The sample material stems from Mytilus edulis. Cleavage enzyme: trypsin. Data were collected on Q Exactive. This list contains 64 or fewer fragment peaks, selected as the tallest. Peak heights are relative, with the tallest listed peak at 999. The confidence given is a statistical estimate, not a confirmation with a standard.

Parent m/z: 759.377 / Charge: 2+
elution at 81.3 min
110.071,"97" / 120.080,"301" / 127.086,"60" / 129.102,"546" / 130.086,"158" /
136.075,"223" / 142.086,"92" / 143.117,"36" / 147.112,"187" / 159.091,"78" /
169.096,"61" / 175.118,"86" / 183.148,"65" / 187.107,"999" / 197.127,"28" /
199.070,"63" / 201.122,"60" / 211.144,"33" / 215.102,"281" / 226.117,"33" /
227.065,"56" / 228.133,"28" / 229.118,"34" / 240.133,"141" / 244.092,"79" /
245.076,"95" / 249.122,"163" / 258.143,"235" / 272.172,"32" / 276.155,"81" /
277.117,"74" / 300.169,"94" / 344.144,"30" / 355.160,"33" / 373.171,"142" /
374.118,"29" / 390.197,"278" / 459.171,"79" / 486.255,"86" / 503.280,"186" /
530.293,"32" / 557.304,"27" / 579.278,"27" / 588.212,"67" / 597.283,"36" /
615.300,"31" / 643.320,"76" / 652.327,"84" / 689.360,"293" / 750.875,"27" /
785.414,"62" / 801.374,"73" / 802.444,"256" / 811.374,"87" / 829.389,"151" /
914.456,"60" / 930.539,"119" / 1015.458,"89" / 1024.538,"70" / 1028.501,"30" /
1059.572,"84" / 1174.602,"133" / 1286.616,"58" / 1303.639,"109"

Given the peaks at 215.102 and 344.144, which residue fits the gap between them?
The match is glutamate (E): gap 129.042, residue mass 129.043.

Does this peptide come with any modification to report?
Negative.

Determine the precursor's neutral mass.
In daltons, 1516.739, from (m/z − 1.00728) × 2.

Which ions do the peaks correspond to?
y1-H2O = 129.102 | y1-NH3 = 130.086 | y1 = 147.112 | immonium W = 159.091 | a2 = 187.107 | internal VE-CO = 201.122 | b2 = 215.102 | internal ED-H2O = 227.065 | internal IN = 228.133 | internal VE = 229.118 | internal NE = 244.092 | internal ED = 245.076 | y2-H2O = 258.143 | y2 = 276.155 | internal LW = 300.169 | b3 = 344.144 | y3-NH3 = 373.171 | internal EDE = 374.118 | y3 = 390.197 | b4 = 459.171 | y4-NH3 = 486.255 | y4 = 503.280 | y8 2+ = 530.293 | internal EKLW = 557.304 | b5 = 588.212 | y10-H2O 2+ = 643.320 | y10 2+ = 652.327 | y5 = 689.360 | y6-NH3 = 785.414 | y6 = 802.444 | b7-H2O = 811.374 | b7 = 829.389 | y7 = 930.539 | y8 = 1059.572 | y9 = 1174.602 | y10-NH3 = 1286.616 | y10 = 1303.639

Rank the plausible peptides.
1. DVEDEKLWINEK (secure, 99%)

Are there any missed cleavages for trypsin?
No cut occurred after K6, so the count is 1.

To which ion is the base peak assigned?
It is a2 at m/z 187.107: the first 2 residues (DV), charge 1+, minus CO.